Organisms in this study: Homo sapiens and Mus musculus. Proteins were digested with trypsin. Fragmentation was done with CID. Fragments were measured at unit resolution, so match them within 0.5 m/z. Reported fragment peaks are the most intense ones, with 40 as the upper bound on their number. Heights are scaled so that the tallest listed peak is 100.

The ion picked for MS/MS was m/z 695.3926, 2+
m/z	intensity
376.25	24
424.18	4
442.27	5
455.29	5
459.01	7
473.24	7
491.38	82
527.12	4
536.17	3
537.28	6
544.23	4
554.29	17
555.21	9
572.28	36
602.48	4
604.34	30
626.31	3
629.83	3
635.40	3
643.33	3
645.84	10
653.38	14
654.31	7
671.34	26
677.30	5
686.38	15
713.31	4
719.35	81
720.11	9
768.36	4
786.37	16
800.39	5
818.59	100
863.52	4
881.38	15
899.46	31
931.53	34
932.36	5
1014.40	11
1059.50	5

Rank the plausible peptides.
- VSGSQIVDIDK(tmt) (prob. 0.99)

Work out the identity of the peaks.
818.59 [y5]; 491.38 [y2]; 719.35 [y4]; 572.28 [b6]; 931.53 [y6]; 899.46 [b9]; 604.34 [y3]; 671.34 [b7]; 376.25 [y1]; 554.29 [b6-H2O]; 786.37 [b8]; 881.38 [b9-H2O]; 686.38 [p-H2O 2+]; 653.38 [b7-H2O]; 1014.40 [b10]; 645.84 [y10 2+]; 473.24 [y2-H2O]; 932.36 [y6 13C]; 800.39 [y5-H2O]; 1059.50 [y7]; 442.27 [b5-NH3]; 768.36 [b8-H2O]; 602.48 [y9 2+]; 643.33 [a7]

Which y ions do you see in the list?
y1, y2, y3, y4, y5, y6, y7, y9 and y10.